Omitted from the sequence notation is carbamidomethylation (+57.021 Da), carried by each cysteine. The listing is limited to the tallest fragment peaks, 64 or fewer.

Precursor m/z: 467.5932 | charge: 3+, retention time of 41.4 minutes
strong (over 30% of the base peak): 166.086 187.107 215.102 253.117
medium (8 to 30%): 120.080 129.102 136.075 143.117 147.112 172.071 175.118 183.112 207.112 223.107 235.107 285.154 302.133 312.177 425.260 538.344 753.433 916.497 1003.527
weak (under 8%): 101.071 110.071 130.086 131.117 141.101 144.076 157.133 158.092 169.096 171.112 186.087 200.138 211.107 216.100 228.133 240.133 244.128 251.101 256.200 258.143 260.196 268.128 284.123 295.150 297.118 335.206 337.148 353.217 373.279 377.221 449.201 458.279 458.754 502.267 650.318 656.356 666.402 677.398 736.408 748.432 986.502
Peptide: LNGISYSQLIHR 0.99
PTMs: none
Chemical formula: C62H101N19O18
Intensity explained: 31%
Backbone bonds with an ion: 10 of 11
Species: Phaeodactylum tricornutum
Measured neutral mass: 1399.758 Da
Stretches of unproven order: L1-N2
Fragment ions: 175.118 (y1 +R) | 312.177 (y2 +H) | 425.260 (y3 +I) | 538.344 (y4 +L) | 666.402 (y5 +Q) | 753.433 (y6 +S) | 377.221 (y6++) | 916.497 (y7 +Y) | 458.754 (y7++) | 1003.527 (y8 +S) | 502.267 (y8++) | 228.133 (b2 +LN) | 285.154 (b3 +G) | 158.092 (y1-NH3) | 295.150 (y2-NH3) | 736.408 (y6-NH3) | 986.502 (y8-NH3) | 211.107 (b2-NH3) | 268.128 (b3-NH3) | 200.138 (a2) | 240.133 (int. GIS-H2O) | 258.143 (int. GIS) | 101.071 (imm Q) | 110.071 (imm H) | 136.075 (imm Y)

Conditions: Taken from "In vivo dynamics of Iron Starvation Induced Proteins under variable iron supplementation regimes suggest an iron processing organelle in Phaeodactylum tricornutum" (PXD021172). The sample was sourced from Phaeodactylum tricornutum. Conditions of this sample: material: cells. The proteins were cleaved with trypsin. Data were collected on Q Exactive Plus.